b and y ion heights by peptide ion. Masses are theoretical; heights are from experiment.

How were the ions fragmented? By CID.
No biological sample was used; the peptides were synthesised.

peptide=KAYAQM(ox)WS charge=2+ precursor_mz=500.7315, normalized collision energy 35
200.139  3% (b2)
292.129  18% (y2)
355.171  4% (b6 2+)
363.203  13% (b3)
434.240  84% (b4)
439.165  29% (y3)
448.210  100% (b7 2+)
562.298  22% (b5)
567.223  11% (y4)
638.260  13% (y5)
709.334  49% (b6)
801.324  8% (y6)
872.361  2% (y7)
895.413  23% (b7)

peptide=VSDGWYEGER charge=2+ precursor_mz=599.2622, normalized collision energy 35
175.119  2% (y1)
187.108  6% (b2)
302.135  4% (b3)
304.162  3% (y2)
359.156  8% (b4)
361.183  21% (y3)
420.188  2% (y6 2+)
490.226  29% (y4)
506.212  11% (y8 2+)
545.235  31% (b5)
549.728  12% (y9 2+)
653.289  100% (y5)
708.299  8% (b6)
837.341  9% (b7)
839.368  20% (y6)
896.390  25% (y7)
1011.417  44% (y8)
1023.405  4% (b9)
1098.449  13% (y9)

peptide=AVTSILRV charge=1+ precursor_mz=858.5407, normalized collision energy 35
387.271  5% (y3)
472.277  16% (b5)
500.355  5% (y4)
585.361  11% (b6)
587.388  11% (y5)
688.435  5% (y6)
741.462  100% (b7)

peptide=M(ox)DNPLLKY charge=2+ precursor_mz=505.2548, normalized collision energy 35
182.081  39% (y1)
263.070  20% (b2)
268.676  36% (y4 2+)
310.176  95% (y2)
377.113  18% (b3)
414.718  15% (b7 2+)
423.260  27% (y3)
536.344  2% (y4)
587.249  21% (b5)
633.397  34% (y5)
700.333  100% (b6)
747.440  19% (y6)
828.428  42% (b7)
862.467  3% (y7)

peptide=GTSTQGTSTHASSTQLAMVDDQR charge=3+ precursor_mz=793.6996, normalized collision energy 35
303.178  22% (y2)
382.174  1% (y6 2+)
417.692  2% (y7 2+)
418.204  9% (y3)
474.234  3% (y8 2+)
475.215  6% (b5)
479.715  1% (b10 2+)
515.233  3% (b11 2+)
532.236  3% (b6)
533.231  55% (y4)
538.264  3% (y9 2+)
558.749  9% (b12 2+)
588.788  4% (y10 2+)
602.265  3% (b13 2+)
632.300  65% (y5)
633.284  20% (b7)
652.789  10% (b14 2+)
675.820  3% (y12 2+)
711.338  6% (y13 2+)
716.819  24% (b15 2+)
720.316  8% (b8)
763.340  100% (y6)
773.361  76% (b16 2+)
779.868  6% (y14 2+)
808.879  12% (b17 2+)
821.364  2% (b9)
830.391  5% (y15 2+)
834.377  97% (y7)
874.399  39% (b18 2+)
923.934  49% (b19 2+)
947.461  35% (y8)
952.942  49% (y18 2+)
958.422  5% (b10)
981.447  23% (b20 2+)
1016.971  11% (y19 2+)
1029.460  5% (b11)
1038.961  24% (b21 2+)
1067.495  8% (y20 2+)
1075.520  9% (y9)
1102.990  6% (b22 2+)
1111.011  10% (y21 2+)
1116.492  6% (b12)
1176.568  2% (y10)
1203.524  3% (b13)
1263.600  2% (y11)
1304.571  2% (b14)
1432.630  2% (b15)

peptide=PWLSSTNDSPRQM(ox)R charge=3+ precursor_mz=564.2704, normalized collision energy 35
284.139  36% (b2)
395.703  20% (y6 2+)
397.223  11% (b3)
484.255  2% (b4)
510.238  2% (y8 2+)
604.278  9% (y10 2+)
647.794  75% (y11 2+)
672.335  32% (b6)
704.336  100% (y12 2+)
790.399  3% (y6)
797.376  37% (y13 2+)
901.405  4% (b8)